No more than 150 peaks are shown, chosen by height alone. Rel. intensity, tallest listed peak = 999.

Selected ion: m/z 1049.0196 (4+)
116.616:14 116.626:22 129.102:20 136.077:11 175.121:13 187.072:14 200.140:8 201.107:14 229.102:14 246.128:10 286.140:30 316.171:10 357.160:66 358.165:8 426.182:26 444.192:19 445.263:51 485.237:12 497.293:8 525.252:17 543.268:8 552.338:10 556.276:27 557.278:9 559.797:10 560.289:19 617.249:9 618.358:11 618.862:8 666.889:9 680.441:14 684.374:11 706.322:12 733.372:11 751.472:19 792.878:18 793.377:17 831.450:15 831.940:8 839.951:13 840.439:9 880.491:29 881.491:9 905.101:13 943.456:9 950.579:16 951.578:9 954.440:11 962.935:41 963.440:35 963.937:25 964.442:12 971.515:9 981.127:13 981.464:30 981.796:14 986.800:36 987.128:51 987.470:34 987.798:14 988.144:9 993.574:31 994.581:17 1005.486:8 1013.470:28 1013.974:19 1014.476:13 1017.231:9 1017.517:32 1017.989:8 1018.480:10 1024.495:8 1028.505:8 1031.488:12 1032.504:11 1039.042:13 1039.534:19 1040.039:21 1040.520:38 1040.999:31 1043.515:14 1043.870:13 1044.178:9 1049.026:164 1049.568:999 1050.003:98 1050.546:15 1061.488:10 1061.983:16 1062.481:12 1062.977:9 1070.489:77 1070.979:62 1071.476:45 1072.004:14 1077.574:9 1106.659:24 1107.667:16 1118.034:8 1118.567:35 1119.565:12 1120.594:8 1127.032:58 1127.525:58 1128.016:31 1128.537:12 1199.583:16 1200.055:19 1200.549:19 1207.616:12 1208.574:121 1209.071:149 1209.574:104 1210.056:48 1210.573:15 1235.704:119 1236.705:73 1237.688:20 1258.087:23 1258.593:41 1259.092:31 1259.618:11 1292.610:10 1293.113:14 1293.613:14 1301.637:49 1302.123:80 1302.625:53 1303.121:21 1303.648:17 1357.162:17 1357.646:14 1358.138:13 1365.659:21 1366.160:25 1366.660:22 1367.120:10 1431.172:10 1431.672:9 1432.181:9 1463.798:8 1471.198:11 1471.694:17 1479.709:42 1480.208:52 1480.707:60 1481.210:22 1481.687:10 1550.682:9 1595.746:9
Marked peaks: 175.121: y1 | 445.263: y3 | 560.289: y4 | 1118.567: y9 | 559.797: y9^2+ | 792.878: y13^2+ | 962.935: y16^2+ | 1013.470: y17^2+ | 1070.489: y18^2+ | 1127.032: y19^2+ | 1208.574: y20^2+ | 1258.087: y21^2+ | 1301.637: y22^2+ | 1365.659: y23^2+ | 1431.172: y24^2+ | 954.440: y24^3+ | 1479.709: y25^2+ | 986.800: y25^3+ | 187.072: b2 | 286.140: b3 | 485.237: b5 | 556.276: b6 | 684.374: b7 | 880.491: b9 | 993.574: b10 | 497.293: b10^2+ | 1106.659: b11 | 1235.704: b12 | 618.358: b12^2+ | 666.889: b13^2+ | 1463.798: b14 | 839.951: b16^2+ | 543.268: y4-NH3 | 1061.488: y18-H2O^2+ | 1061.983: y18-NH3^2+ | 1118.034: y19-H2O^2+ | 1200.055: y20-NH3^2+ | 1292.610: y22-H2O^2+ | 1471.198: y25-NH3^2+ | 831.450: b16-NH3^2+ | 1049.026: precursor^4+ | 200.140: internal AK | 201.107: internal PM-CO | 229.102: internal PM | 357.160: internal PMQ | 358.165: internal EIN(deam) | 444.192: internal PMQS | 706.322: internal PMQSVY | 136.077: Y immonium | 557.278: b6 13C | 618.862: b12^2+ 13C | 793.377: y13^2+ 13C | 881.491: b9 13C | 963.440: y16^2+ 13C | 963.937: y16^2+ 13C2 | 964.442: y16^2+ 13C3 | 987.128: y25^3+ 13C | 987.470: y25^3+ 13C2 | 987.798: y25^3+ 13C3 | 994.581: b10 13C | 1013.974: y17^2+ 13C | 1014.476: y17^2+ 13C2 | 1062.481: y18-NH3^2+ 13C | 1062.977: y18-NH3^2+ 13C2 | 1107.667: b11 13C | 1119.565: y9 13C | 1127.525: y19^2+ 13C | 1200.549: y20-NH3^2+ 13C | 1209.071: y20^2+ 13C | 1209.574: y20^2+ 13C2 | 1236.705: b12 13C | 1258.593: y21^2+ 13C | 1259.092: y21^2+ 13C2 | 1293.113: y22-H2O^2+ 13C | 1293.613: y22-H2O^2+ 13C2 | 1366.160: y23^2+ 13C | 1366.660: y23^2+ 13C2 | 1431.672: y24^2+ 13C | 1432.181: y24^2+ 13C2 | 1471.694: y25-NH3^2+ 13C | 1480.208: y25^2+ 13C | 1480.707: y25^2+ 13C2 | 1481.210: y25^2+ 13C3
First choice: DAVAQAKPVLLEPMQSVYINTPQDYMGDGMKEIN(deam)NRR [85%]; DAVAQAKPVLLEPMQSVYINTPQDYMGDGMKEINNR(cit)R [5%]; DAVAQAKPVLLEPMQSVYINTPQDYMGDGMKEINN(deam)RR [5%]
Modifications: deamidation on N34 | Error: +2.4 ppm | Backbone bonds with an ion: 23 of 36 | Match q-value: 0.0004 | Protein match: Elongation factor 2 (fusA, Q6LXI2) | Protein positions: 619-655 | Organism: Methanococcus maripaludis | Observed mass: 4192.049 Da

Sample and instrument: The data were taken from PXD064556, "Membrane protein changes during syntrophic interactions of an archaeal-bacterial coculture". Species in the dataset: Nitratidesulfovibrio vulgaris str. Hildenborough and Methanococcus maripaludis S2. The sample: treatment: monoculture; material: whole cells; medium: CCMA medium, anaerobic, 37 °C; time: stationary phase. The protease here was trypsin. The instrument was Orbitrap Exploris 480, and the fragmentation method was HCD.